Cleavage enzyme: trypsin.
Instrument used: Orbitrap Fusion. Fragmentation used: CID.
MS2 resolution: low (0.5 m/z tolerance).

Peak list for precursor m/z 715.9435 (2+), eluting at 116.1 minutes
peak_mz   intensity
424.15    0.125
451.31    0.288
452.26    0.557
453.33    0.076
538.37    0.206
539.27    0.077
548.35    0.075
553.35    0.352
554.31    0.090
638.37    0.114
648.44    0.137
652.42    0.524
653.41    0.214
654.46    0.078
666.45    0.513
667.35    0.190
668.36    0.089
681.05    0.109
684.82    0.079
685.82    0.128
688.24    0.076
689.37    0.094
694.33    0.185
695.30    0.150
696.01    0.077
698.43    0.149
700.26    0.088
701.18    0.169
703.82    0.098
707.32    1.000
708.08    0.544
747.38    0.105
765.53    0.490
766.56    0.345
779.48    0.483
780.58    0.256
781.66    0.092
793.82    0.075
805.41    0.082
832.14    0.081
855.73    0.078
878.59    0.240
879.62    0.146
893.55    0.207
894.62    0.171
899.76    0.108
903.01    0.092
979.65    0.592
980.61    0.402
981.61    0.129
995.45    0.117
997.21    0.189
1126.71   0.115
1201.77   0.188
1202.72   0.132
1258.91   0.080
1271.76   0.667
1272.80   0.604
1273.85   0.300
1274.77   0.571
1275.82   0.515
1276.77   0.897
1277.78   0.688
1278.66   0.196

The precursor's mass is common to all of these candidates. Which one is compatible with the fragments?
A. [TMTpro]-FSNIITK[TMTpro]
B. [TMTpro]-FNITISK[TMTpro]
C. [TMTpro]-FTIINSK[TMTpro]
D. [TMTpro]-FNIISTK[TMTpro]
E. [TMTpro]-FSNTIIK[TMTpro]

Choose C, [TMTpro]-FTIINSK[TMTpro]. Matched fragment ions of the b and y series: 8 for A, 7 for B, 11 for C, 5 for D and 6 for E.

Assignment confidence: firm
Fragment annotation:
451.31	y1
538.37	y2
652.42	y3
765.53	y4
878.59	y5
979.65	y6
452.26	b1
553.35	b2
666.45	b3
779.48	b4
893.55	b5
648.44	b3-H2O
638.37	a3
707.32	precursor-H2O²⁺
453.33	b1 13C
539.27	y2 13C
554.31	b2 13C
653.41	y3 13C
667.35	b3 13C
780.58	b4 13C
879.62	y5 13C